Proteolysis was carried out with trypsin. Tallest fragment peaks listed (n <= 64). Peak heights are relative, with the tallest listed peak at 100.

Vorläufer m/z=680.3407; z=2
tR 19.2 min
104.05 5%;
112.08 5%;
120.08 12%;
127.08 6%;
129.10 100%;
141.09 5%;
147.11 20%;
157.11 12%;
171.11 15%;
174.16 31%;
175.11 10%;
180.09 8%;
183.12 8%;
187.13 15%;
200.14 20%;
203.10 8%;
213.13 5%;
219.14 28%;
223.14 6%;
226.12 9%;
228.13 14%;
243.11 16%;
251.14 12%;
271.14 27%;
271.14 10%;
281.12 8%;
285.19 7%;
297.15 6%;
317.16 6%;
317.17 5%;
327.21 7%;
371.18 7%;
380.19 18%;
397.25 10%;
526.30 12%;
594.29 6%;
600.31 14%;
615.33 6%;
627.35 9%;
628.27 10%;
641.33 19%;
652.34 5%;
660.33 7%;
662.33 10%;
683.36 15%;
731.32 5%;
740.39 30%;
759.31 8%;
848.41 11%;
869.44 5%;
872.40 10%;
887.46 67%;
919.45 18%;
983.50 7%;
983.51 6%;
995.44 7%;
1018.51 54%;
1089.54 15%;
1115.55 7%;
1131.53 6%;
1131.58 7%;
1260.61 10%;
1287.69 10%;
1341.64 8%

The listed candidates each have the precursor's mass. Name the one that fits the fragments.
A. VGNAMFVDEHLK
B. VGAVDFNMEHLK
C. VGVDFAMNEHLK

A: VGNAMFVDEHLK. The counts of b and y ions that match are 8 for A, 3 for B and 2 for C.

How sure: firm
Ions assigned: 526.30 = y4; 641.33 = y5; 740.39 = y6; 887.46 = y7; 1018.51 = y8; 1089.54 = y9; 1260.61 = y11; 271.14 = b3; 129.10 = a2; 380.19 = internal EHL; 120.08 = imm(F)